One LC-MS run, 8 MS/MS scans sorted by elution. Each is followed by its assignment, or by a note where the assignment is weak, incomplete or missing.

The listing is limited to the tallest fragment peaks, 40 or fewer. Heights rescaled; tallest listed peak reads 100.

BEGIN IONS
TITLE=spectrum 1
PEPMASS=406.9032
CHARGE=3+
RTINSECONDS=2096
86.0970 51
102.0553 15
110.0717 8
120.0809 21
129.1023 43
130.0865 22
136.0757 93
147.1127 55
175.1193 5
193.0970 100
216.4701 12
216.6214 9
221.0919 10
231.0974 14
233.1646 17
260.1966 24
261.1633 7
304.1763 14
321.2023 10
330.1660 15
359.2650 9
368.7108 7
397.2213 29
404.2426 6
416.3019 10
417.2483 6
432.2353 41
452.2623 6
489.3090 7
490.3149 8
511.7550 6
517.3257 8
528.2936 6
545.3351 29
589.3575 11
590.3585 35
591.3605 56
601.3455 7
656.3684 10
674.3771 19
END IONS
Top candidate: RFQLEELRK (prob. 99%)
Calculated mass: 1217.6881 Da
Protein: Ataxin-2-like protein (Atxn2l, Q7TQH0)
Location: 542-550
Assignments: {"86.10": "imm L/I", "102.06": "imm E", "120.08": "imm F", "129.10": "y1-H2O", "130.09": "y1-NH3", "147.11": "y1", "216.62": "b3^2+", "304.18": "b2", "404.24": "a3", "416.30": "y3", "432.24": "b3", "528.29": "b4-NH3", "545.34": "y4", "656.37": "y5-H2O", "674.38": "y5"}

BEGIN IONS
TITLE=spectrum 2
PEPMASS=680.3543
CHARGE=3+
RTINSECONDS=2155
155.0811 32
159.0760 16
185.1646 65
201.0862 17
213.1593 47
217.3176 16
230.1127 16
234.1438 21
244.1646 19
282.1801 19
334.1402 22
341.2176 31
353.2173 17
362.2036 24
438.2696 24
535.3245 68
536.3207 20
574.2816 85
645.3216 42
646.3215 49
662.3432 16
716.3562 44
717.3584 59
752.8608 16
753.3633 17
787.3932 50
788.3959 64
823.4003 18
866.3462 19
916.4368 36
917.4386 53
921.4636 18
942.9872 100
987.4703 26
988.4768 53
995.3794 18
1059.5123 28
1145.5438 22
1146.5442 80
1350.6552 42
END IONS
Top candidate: GPPFNQERGPSSHLPPPPK (prob. 90%)
Calculated mass: 2038.0385 Da
Protein: Protein PRRC2C (Prrc2c, Q3TLH4)
Location: 394-412
Assignments: {"155.08": "b2", "244.16": "y2", "341.22": "y3", "438.27": "y4", "535.32": "y5", "752.86": "b14^2+", "753.36": "b14^2+ 13C", "942.99": "y17^2+"}
Likely co-fragmented peptide: VLSAAEAAAPDGASK (2+), giving b2 213.16, y2 234.14, y4 362.20, y6 574.28, y7 645.32, y8 716.36, y9 787.39, y10 916.44, y11 987.47, y13 1145.54

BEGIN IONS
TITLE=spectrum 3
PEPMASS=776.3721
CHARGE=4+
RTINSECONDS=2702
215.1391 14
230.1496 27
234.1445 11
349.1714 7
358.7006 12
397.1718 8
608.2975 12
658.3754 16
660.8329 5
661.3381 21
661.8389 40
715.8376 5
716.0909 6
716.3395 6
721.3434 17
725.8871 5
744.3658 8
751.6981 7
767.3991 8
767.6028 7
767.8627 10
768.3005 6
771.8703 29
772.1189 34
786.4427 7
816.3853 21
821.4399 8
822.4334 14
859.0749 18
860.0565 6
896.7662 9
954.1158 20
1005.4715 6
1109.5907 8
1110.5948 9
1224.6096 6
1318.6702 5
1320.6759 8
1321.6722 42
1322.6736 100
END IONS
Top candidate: ELGDIQGHSRPVNEEPEPSEADAAGRWR (prob. 90%)
Calculated mass: 3101.4551 Da
Protein: Sperm antigen with calponin homology and coiled-coil domains 1 (Specc1, A0A0J9YTU3)
Location: 766-793
Assignments: {"215.14": "a2", "358.70": "y6^2+", "397.17": "b4-H2O", "608.30": "y11^2+", "715.84": "y26^4+", "716.09": "y26^4+ 13C", "716.34": "y26^4+ 13C2", "721.34": "y13^2+", "751.70": "y20^3+", "771.87": "parent-H2O^4+", "772.12": "parent-NH3^4+", "816.39": "y22^3+", "859.07": "y23^3+", "896.77": "y24^3+", "954.12": "y26^3+", "1005.47": "y18^2+"}

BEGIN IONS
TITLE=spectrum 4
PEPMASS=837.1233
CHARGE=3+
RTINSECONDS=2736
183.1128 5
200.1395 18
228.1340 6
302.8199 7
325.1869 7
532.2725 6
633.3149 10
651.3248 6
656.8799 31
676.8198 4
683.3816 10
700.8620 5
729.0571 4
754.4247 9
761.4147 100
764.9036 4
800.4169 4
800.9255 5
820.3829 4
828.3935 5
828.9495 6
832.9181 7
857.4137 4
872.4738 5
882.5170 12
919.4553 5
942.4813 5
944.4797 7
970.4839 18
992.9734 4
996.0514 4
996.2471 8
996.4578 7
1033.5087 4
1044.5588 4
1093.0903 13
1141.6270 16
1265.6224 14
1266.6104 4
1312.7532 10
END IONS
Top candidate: NLPPSGTVSSSGIPPHVKAPVSQPR (prob. 90%)
Calculated mass: 2508.3449 Da
Protein: Ras GTPase-activating protein-binding protein 2 (G3bp2, P97379)
Location: 253-277
Assignments: {"200.14": "a2", "228.13": "b2", "325.19": "b3", "656.88": "y12^2+", "683.38": "y6", "754.42": "y7", "761.41": "y23^3+", "764.90": "b16^2+", "828.95": "y16^2+", "872.47": "y17^2+", "882.52": "y8", "1044.56": "y21^2+", "1093.09": "y22^2+", "1141.63": "y23^2+", "1312.75": "y12"}

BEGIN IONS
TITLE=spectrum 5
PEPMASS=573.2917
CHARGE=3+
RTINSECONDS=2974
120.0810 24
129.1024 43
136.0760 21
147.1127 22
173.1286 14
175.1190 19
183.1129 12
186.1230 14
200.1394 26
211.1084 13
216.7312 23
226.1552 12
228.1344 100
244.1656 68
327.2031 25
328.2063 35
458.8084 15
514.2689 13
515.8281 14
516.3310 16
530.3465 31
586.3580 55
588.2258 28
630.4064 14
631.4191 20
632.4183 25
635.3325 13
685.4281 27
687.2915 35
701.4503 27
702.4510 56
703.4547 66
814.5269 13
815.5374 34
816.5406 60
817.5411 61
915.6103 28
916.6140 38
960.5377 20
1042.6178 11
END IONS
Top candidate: SPDSSNVASSTVGTALPK (prob. 90%)
Calculated mass: 1716.8530 Da
Protein: HECT domain E3 ubiquitin protein ligase 4 (Hectd4, E9Q2E4)
Location: 2765-2782
Assignments: {"129.10": "y1-H2O", "147.11": "y1", "226.16": "y2-H2O", "244.17": "y2", "586.36": "y6", "588.23": "b6", "685.43": "y7", "687.29": "b7", "960.54": "y10"}

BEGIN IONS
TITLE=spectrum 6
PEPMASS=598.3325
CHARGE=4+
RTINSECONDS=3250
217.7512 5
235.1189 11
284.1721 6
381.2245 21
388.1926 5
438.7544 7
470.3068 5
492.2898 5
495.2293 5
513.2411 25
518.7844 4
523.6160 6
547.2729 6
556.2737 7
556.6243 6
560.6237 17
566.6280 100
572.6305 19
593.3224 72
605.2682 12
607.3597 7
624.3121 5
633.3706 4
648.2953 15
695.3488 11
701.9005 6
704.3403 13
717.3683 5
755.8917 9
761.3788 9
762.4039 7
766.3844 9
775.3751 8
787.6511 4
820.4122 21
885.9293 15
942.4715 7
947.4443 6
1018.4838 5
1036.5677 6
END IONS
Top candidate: SRGRIPVLSWIHPESQATVTR (prob. 60%); or none of these (prob. 40%)
Assignments: {"633.37": "b11^2+", "701.90": "b12^2+", "762.40": "y7", "1036.57": "y18-H2O^2+"}

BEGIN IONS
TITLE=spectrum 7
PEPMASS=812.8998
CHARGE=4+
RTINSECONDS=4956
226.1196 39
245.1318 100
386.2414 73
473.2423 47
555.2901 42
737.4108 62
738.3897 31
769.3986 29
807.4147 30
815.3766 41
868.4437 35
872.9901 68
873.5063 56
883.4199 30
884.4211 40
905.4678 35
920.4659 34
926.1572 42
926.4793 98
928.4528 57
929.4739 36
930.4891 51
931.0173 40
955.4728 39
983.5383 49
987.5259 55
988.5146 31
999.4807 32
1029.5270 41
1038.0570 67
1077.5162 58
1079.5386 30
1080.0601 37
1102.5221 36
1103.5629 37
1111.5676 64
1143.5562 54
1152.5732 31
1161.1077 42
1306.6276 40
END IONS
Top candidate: VAPQDLTPTATPSSMANFLYSTSMPNHTIR (prob. 60%); or none of these (prob. 40%)
Assignments: {"737.41": "y6", "868.44": "y7", "905.47": "b9-H2O", "955.47": "y8", "1077.52": "y19^2+", "1143.56": "y10", "1306.63": "y11"}

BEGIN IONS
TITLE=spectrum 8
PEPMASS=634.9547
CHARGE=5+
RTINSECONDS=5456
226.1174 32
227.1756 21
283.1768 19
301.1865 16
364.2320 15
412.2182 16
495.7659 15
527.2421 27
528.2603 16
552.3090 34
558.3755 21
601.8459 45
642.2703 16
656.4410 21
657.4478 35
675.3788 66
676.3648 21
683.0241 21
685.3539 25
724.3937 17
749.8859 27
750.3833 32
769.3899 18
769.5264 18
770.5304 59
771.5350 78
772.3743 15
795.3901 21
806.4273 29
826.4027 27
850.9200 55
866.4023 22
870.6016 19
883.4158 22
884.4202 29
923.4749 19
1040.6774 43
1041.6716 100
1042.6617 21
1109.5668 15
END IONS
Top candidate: IAHFLDRHLVFPLLEFLSVKEIYNEK (prob. 90%)
Calculated mass: 3169.7328 Da
Protein: Eukaryotic translation initiation factor 3 subunit E (Eif3e, P60229)
Location: 10-35
Assignments: {"495.77": "b8^2+", "552.31": "b9^2+", "601.85": "b10^2+", "675.38": "b11^2+", "676.36": "y11-H2O^2+", "749.89": "y12^2+", "750.38": "y12^2+ 13C", "795.39": "y6", "806.43": "y13^2+", "923.47": "y7", "1109.57": "y9"}

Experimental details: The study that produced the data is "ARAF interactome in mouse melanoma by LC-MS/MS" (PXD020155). The sample under study is from Mus musculus. Sample conditions: strain: NRAS-mutated mouse melanoma cells; material: cultured melanoma cells; medium: HAM F-12 with 10% fetal bovine serum; extract: anti-ARAF immunoprecipitation, on-bead tryptic digest. The peptides result from digestion with trypsin. The mass spectrometer used was Q Exactive HF-X, with HCD as the fragmentation method.